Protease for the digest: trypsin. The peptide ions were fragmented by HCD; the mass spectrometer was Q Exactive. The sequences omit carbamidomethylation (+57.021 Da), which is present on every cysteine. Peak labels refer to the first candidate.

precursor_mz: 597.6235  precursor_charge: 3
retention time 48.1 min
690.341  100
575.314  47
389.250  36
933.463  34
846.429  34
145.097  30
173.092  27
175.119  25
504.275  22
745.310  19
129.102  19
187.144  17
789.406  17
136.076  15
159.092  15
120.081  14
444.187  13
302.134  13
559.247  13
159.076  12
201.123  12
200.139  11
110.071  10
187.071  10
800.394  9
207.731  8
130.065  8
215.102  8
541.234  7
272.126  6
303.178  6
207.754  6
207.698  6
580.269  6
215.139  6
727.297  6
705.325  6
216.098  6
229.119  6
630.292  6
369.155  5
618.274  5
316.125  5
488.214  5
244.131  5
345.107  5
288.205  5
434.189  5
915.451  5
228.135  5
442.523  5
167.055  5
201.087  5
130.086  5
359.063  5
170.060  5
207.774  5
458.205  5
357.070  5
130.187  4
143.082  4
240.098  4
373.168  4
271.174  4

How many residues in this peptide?
It has 17 residues.

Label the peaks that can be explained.
143.082 [int(AA)], 145.097 [a2], 159.076 [int(AD-CO)], 159.092 [W immonium], 173.092 [b2], 175.119 [y1], 187.071 [int(AD)], 187.144 [int(TL-CO)], 201.087 [int(AE)], 201.123 [int(IS)], 215.102 [int(VD)], 215.139 [int(TL)], 229.119 [int(DI)], 244.131 [y4-NH3++], 271.174 [y2-NH3], 272.126 [int(GVD)], 288.205 [y2], 302.134 [b3], 389.250 [y3], 444.187 [int(WAAD)], 458.205 [int(AEWA)], 488.214 [b4], 504.275 [y4], 541.234 [b5-H2O], 559.247 [b5], 575.314 [y5], 630.292 [b6], 690.341 [y6], 727.297 [b7-H2O], 745.310 [b7], 789.406 [y7], 846.429 [y8], 915.451 [y9-H2O], 933.463 [y9]

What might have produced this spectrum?
1) TAEWAADISGVDADTLR (almost certain, 99%)

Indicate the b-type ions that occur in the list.
b2, b3, b4, b5, b6 and b7.